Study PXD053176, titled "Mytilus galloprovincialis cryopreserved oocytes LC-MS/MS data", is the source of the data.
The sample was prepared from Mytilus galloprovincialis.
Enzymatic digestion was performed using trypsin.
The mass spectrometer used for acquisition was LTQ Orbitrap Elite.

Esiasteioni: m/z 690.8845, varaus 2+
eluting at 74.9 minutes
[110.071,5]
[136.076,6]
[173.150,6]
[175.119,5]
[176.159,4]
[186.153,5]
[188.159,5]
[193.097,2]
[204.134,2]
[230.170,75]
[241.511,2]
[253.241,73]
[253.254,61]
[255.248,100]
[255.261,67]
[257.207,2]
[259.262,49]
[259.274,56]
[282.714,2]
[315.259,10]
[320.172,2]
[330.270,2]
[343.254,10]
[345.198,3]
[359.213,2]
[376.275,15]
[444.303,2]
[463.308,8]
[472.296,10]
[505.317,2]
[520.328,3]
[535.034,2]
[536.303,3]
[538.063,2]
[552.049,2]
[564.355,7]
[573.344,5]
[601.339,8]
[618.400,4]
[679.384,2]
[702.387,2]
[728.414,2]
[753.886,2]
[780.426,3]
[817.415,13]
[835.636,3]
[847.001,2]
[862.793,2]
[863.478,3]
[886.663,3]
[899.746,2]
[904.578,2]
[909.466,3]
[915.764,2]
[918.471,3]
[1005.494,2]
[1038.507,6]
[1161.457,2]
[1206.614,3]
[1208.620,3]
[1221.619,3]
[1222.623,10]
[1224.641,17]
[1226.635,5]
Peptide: [+229.1629]-IEETDTSK[+229.1629]
Reliability: very high, 99%
Formula: C53[13C]8H103N11[15N]2O22
Precursor mass error: -0.4 ppm
Matched intensity: 25%
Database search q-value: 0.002
Protein: 16S rRNA (Guanosine(1370)-2'-O)-methyltransferase (MGAL_10B037717, A0A8B6CK70)
Residues: 115-122
Protein's organism: Mytilus galloprovincialis
Peak assignments: 376.28 = y1 | 463.31 = y2 | 564.36 = y3 | 679.38 = y4 | 780.43 = y5 | 909.47 = y6 | 1038.51 = y7 | 343.25 = b1 | 472.30 = b2 | 601.34 = b3 | 702.39 = b4 | 817.42 = b5 | 1005.49 = b7 | 315.26 = a1 | 444.30 = a2 | 573.34 = a3 | 230.17 = whole tag